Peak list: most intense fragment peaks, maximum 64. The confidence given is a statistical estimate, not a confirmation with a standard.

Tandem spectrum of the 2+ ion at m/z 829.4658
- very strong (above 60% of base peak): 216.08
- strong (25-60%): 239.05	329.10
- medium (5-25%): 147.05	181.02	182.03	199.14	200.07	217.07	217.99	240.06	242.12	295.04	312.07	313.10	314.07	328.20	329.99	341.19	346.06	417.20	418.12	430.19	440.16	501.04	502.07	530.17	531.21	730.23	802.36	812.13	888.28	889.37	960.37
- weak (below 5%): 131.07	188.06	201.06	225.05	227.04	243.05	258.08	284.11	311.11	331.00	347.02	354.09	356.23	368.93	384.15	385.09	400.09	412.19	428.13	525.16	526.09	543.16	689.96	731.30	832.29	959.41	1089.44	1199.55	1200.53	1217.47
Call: SQILQQ[Deamidated]AGTSILAQAK (0.40); or SQILQ[Deamidated]QAGTSILAQAK (0.25); or SQILQQAGTSILAQ[Deamidated]AK (0.10)
Measured neutral mass: 1656.917 Da
Peak labels for the leading candidate:
y1: 147.05
a2: 188.06
b2-NH3: 199.14
b2: 216.08
b3-H2O: 311.11
b3-NH3: 312.07
y3-H2O: 328.20
b3: 329.10
y3: 346.06
y4-NH3: 400.09
y4: 417.20
y5: 530.17
y7: 730.23
y7 isotope: 731.30
y9: 888.28
y10: 959.41
y12-NH3: 1199.55

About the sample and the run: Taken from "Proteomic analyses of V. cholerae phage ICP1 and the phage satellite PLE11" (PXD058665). Species in the dataset: Vibrio cholerae O1 biovar El Tor str. N16961 and Vibrio phage ICP1_2006_E. The sample: strain: ICP1_2006_Dha_E deltaCRISPR deltacas2-3; material: purified ICP1 virions; genotype: PLE-negative host; treatment: infection with ICP1_2006_Dha_E deltaCRISPR deltacas2-3 at MOI 2.5. The proteins had been digested by trypsin. Recorded with HCD fragmentation (instrument: Orbitrap Fusion Lumos). Low-resolution MS/MS; allow 0.5 m/z on fragment masses.